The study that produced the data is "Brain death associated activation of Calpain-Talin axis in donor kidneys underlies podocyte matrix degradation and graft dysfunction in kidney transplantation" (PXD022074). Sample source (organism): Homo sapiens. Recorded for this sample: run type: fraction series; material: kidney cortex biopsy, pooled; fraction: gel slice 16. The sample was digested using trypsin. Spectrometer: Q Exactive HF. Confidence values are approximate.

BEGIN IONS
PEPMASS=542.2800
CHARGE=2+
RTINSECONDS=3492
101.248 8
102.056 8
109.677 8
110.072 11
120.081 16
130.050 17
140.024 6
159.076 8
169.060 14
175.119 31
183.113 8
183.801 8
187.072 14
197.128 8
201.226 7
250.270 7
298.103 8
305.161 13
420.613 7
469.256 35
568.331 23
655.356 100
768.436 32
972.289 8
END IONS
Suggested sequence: EGELSVFFR
Posterior probability: 0.99
Calculated monoisotopic mass: 1082.5397 Da; Backbone bonds with an ion: 5 of 8; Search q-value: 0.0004
Fragment assignments: 175.119 y1; 469.256 y3; 655.356 y5; 768.436 y6; 187.072 b2; 305.161 y2-NH3; 169.060 b2-H2O; 298.103 b3-H2O; 102.056 a1; 159.076 a2; 120.081 imm(F)